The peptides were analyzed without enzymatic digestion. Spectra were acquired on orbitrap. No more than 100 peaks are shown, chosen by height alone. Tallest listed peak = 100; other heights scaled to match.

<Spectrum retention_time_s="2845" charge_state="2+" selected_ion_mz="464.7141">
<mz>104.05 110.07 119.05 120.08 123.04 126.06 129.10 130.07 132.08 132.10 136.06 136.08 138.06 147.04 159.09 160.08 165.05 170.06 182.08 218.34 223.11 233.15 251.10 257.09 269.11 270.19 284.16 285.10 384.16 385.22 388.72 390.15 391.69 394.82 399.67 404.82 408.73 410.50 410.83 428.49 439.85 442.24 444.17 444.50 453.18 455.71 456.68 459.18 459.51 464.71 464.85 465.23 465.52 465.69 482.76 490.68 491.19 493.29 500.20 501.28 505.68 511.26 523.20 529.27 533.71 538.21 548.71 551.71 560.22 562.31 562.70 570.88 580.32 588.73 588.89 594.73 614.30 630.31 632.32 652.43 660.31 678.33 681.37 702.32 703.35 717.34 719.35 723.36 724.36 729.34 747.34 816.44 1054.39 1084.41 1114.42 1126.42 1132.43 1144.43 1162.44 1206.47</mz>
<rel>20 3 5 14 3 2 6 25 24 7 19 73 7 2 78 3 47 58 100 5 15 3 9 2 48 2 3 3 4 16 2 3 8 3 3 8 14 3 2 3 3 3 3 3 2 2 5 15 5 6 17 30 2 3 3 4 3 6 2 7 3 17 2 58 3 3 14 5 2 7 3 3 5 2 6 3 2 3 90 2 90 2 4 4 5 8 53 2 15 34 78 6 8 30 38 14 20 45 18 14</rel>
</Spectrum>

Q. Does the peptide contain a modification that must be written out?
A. No.

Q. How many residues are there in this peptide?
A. It contains 8 residues.

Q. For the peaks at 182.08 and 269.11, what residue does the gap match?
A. The two peaks differ by 87.03; this matches serine (S), residue mass 87.03.

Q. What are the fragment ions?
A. 182.08 = y1, 269.11 = y2, 270.19 = b2, 385.22 = b3, 442.24 = b4, 529.27 = b5, 660.31 = b6, 747.34 = b7, 251.10 = y2-H2O, 511.26 = b5-H2O, 729.34 = b7-H2O, 501.28 = a5, 632.32 = a6, 719.35 = a7, 455.71 = precursor-H2O²⁺, 464.71 = precursor²⁺, 104.05 = M immonium, 136.08 = Y immonium

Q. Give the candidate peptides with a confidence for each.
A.
#1 RLDGSMSY (confidence 0.99)

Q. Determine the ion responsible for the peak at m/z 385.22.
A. m/z: 385.22 | Ion: b3 | Description: the first 3 residues (RLD), charge 1+

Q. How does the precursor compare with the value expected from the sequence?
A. Calc. m/z 464.7133, error +1.8 ppm.

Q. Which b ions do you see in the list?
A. b2, b3, b4, b5, b6 and b7.